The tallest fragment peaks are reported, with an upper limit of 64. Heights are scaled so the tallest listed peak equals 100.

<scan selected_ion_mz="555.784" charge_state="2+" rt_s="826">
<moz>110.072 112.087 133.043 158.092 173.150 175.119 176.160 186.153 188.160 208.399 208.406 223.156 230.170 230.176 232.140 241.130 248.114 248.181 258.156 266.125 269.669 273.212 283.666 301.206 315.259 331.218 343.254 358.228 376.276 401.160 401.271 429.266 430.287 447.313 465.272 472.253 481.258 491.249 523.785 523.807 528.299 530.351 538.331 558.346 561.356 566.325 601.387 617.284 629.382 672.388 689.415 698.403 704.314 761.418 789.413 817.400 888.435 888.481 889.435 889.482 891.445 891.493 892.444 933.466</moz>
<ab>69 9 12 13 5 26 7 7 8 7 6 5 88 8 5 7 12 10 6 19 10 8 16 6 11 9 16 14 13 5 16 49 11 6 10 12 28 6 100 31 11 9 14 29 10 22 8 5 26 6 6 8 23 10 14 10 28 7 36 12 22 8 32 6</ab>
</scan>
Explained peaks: {"175.119": "y1 +R", "343.254": "b1 +[TMT6plex]-L", "430.287": "b2 +S", "558.346": "b3 +Q", "629.382": "b4 +A", "789.413": "b5 +C[Carbamidomethyl]", "158.092": "y1-NH3", "258.156": "y2-CH4SO", "617.284": "y5-CH4SO", "704.314": "y6-CH4SO", "315.259": "a1", "530.351": "a3", "601.387": "a4", "761.418": "a5", "523.785": "prec-CH4SO²⁺", "112.087": "imm. R-NH3", "133.043": "imm. C(cam)", "230.170": "whole tag"}
Candidate: [TMT6plex]-LSQAC[Carbamidomethyl]M[Oxidation]R (good, 90%)
Mods: a TMT 6/10/11-plex tag on the N-terminus, carbamidomethylation on C5 and oxidation on M6 | Calculated mass: 1109.5524 Da | Backbone bonds with an ion: 6 of 6 | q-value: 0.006 | Species: Homo sapiens | Neutral mass: 1109.553 Da | Residues the ladder does not order: none

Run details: The sample was taken from Homo sapiens. Sample details: run type: fraction series; material: cells; fraction: 5. Enzyme used for proteolysis: trypsin. The instrument in this experiment was Q Exactive HF; ions were fragmented by HCD.